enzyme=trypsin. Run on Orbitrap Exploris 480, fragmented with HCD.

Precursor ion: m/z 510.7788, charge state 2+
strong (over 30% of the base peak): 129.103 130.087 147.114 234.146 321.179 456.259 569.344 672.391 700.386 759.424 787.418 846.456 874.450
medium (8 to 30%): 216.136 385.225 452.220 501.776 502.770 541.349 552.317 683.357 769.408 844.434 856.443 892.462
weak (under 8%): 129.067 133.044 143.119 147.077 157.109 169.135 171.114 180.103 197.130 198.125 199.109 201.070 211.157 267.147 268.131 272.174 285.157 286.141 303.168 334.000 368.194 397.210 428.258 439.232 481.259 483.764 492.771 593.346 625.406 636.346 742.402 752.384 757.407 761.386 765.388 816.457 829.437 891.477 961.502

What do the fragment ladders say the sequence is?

A precursor at m/z 510.7788 with charge 2+ means a neutral mass of 1019.543 Da.

y ladder as read from the C-terminus, with water plus a proton (19.018) as the base:
y1 147.114: +128.096 = K
y2 234.146: +87.032 = S
y3 321.179: +87.033 = S
y4 452.220: +131.041 = M
y6 636.346: +184.126 = tentatively A + L/I, order unknown
y7 765.388: +129.042 = E
MH+ exceeds the last y ion by 255.16, corresponding to tentatively R + V, order unknown

b series, N-terminal end first, starting from the mass of a proton (1.007):
b? 385.225: +384.218 = unidentified residues
b? 456.259: +71.034 = A
b? 569.344: +113.085 = L/I
b? 700.386: +131.042 = M
b? 787.418: +87.032 = S
b? 874.450: +87.032 = S
(MH+ - H2O) less the final b ion: 128.09 = K

Sequence with mass gaps: <gap 255.16>EALMSSK. Each L may be isoleucine.

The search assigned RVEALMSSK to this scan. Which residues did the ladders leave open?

255.16 = RV (calculated 255.170)
The whole peptide comes to 1019.543 Da, against 1019.543 measured.

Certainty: secure
Fragment annotation:
* 129.10 = y1-H2O+
* 130.09 = y1-NH3+
* 147.11 = y1+
* 216.14 = y2-H2O+
* 234.15 = y2+
* 303.17 = y3-H2O+
* 321.18 = y3+
* 368.19 = b3-NH3+
* 385.23 = b3+
* 439.23 = b4-NH3+
* 452.22 = y4+
* 456.26 = b4+
* 501.78 = parent-H2O++
* 541.35 = a5+
* 552.32 = b5-NH3+
* 569.34 = b5+
* 636.35 = y6+
* 672.39 = a6+
* 683.36 = b6-NH3+
* 700.39 = b6+
* 759.42 = a7+
* 765.39 = y7+
* 769.41 = b7-H2O+
* 787.42 = b7+
* 846.46 = a8+
* 856.44 = b8-H2O+
* 874.45 = b8+